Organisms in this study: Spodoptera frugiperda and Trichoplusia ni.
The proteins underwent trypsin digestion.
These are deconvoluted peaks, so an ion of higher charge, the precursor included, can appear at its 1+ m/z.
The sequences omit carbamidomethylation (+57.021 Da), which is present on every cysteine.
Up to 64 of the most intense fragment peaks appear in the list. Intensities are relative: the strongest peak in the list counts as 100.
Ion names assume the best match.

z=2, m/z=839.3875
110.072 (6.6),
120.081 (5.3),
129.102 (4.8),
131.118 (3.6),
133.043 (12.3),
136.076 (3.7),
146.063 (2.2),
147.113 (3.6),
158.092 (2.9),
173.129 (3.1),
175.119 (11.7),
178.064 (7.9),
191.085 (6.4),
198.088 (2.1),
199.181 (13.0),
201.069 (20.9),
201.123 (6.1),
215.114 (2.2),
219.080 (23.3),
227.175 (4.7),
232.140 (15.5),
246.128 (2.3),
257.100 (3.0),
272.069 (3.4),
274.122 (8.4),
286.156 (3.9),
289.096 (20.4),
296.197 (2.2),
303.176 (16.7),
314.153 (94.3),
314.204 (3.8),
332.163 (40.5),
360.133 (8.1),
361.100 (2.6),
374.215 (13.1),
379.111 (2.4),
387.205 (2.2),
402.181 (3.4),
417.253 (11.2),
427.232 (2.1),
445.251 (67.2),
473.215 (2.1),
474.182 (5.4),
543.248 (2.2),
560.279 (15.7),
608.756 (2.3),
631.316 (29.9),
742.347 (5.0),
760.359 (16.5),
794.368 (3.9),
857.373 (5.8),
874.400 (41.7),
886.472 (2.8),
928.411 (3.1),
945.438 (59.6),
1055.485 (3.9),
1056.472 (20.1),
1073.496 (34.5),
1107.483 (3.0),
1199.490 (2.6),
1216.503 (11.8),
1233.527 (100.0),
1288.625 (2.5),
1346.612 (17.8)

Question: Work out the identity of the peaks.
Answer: 1233.527 [b11], 314.153 [b3-H2O], 445.251 [b4], 945.438 [y10], 874.400 [y9], 332.163 [b3], 1073.496 [y11], 631.316 [y7], 219.080 [b2], 201.069 [b2-H2O], 289.096 [internal CQ], 1056.472 [y11-NH3], 1346.612 [y13], 303.176 [y3], 760.359 [y8], 560.279 [y6], 232.140 [y2], 374.215 [y4], 199.181 [internal LI-CO], 133.043 [immonium C(cam)], 1216.503 [b11-NH3], 175.119 [y1], 417.253 [a4], 274.122 [internal IC], 360.133 [internal CQA], 191.085 [a2], 201.123 [internal SL], 857.373 [y9-NH3], 742.347 [y8-H2O], 227.175 [internal LI], 1055.485 [y11-H2O], 402.181 [internal ICQ], 173.129 [internal SL-CO], 928.411 [y10-NH3], 158.092 [y1-NH3], 246.128 [internal IC-CO], 608.756 [y12-NH3++], 387.205 [internal LIC], 215.114 [y2-NH3], 543.248 [y6-NH3], 427.232 [b4-H2O], 473.215 [internal ICQA]

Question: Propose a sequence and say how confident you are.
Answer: MSLICQANEADAAAGR
Confidence: high, 99%

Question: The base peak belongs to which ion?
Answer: You are looking at b11 at m/z 1233.527, which corresponds to the first 11 residues (MSLICQANEAD), charge 1+.